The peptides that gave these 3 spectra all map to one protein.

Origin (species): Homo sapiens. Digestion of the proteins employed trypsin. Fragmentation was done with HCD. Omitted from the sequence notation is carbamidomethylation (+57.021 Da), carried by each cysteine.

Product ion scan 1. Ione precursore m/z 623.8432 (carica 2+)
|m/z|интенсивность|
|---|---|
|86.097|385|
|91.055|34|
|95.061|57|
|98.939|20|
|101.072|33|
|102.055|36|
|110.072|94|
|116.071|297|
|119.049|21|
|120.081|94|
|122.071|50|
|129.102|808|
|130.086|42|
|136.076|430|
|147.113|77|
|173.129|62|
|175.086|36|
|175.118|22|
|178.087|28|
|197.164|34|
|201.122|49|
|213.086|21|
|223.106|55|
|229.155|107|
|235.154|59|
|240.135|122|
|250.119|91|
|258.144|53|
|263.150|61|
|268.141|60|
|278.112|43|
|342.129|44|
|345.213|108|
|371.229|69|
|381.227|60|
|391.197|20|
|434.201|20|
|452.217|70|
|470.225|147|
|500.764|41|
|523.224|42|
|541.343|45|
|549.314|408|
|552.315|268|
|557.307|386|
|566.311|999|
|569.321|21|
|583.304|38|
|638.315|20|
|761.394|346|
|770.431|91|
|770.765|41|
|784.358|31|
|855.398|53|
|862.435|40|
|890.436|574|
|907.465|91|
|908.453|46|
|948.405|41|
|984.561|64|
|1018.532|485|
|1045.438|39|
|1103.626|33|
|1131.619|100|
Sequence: (pyro)-QRLPAPDEKIP (confidence 0.99)
Explained peaks:
immonium L/I: 86.097
immonium Q: 101.072
immonium E: 102.055
y1: 116.071
internal PD: 213.086
y2: 229.155
internal EK-H2O: 240.135
internal EK: 258.144
b2: 268.141
internal PDE: 342.129
internal EKI: 371.229
b3: 381.227
internal PDEK: 470.225
b9-H2O²⁺: 500.764
b5: 549.314
b10-H2O²⁺: 557.307
b10²⁺: 566.311
y5-H2O: 583.304
internal PAPDEK: 638.315
b7: 761.394
b8: 890.436
b9: 1018.532
a10: 1103.626
b10: 1131.619

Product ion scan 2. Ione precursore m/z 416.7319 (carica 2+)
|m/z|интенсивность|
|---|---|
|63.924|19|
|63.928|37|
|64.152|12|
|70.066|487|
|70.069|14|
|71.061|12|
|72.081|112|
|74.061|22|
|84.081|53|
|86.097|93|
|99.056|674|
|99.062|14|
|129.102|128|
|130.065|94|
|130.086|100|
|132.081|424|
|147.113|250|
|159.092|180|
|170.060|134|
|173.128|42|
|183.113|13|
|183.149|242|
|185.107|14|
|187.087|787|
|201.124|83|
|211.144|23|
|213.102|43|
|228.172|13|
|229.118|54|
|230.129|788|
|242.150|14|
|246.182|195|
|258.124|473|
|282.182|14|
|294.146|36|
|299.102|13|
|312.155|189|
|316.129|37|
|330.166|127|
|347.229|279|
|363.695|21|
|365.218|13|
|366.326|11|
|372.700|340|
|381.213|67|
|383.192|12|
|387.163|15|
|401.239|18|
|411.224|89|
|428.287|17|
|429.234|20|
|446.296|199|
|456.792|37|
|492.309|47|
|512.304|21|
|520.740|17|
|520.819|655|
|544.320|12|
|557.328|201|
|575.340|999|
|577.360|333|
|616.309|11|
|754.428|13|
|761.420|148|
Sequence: AWEVTVK (confidence 0.99)
Explained peaks:
immonium V: 72.081
immonium T: 74.061
immonium K-NH3: 84.081
y1-H2O: 129.102
y1-NH3: 130.086
y1: 147.113
immonium W: 159.092
internal VT-CO: 173.128
internal VT-H2O: 183.113
internal VT: 201.124
y2-H2O: 228.172
internal EV: 229.118
a2: 230.129
y2: 246.182
b2: 258.124
internal EVT-H2O: 312.155
internal WE: 316.129
internal EVT: 330.166
y3: 347.229
y6-NH3²⁺: 372.700
y6²⁺: 381.213
b3: 387.163
y4-H2O: 428.287
internal EVTV: 429.234
y4: 446.296
y5-H2O: 557.328
y5: 575.340
y6: 761.420

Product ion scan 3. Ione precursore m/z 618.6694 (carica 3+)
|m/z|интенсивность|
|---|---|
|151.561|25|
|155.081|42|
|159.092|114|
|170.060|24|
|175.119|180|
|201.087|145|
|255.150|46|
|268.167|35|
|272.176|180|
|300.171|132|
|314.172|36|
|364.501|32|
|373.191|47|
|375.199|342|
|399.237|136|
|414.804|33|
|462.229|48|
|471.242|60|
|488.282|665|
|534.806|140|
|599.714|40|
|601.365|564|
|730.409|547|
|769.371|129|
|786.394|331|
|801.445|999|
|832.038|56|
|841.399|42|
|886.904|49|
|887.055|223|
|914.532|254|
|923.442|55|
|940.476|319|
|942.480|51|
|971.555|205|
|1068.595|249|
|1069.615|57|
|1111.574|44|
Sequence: WLVLCNPGLAEIIAER (confidence 0.99)
Explained peaks:
internal PG: 155.081
immonium W: 159.092
y1: 175.119
internal AE: 201.087
internal PGL: 268.167
a2: 272.176
b2: 300.171
internal LAE: 314.172
internal VLC: 373.191
y3: 375.199
b3: 399.237
y4: 488.282
y10²⁺: 534.806
y5: 601.365
y6: 730.409
b6-NH3: 769.371
b6: 786.394
y7: 801.445
y8: 914.532
b8-NH3: 923.442
b8: 940.476
y9: 971.555
y10: 1068.595

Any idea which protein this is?
Glycogen phosphorylase, muscle form (PYGM, P00489, Oryctolagus cuniculus).

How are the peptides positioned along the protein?
AWEVTVK (365-371), WLVLCNPGLAEIIAER (492-507), QRLPAPDEKIP (833-843).

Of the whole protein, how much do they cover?
4% (34 of 843 residues).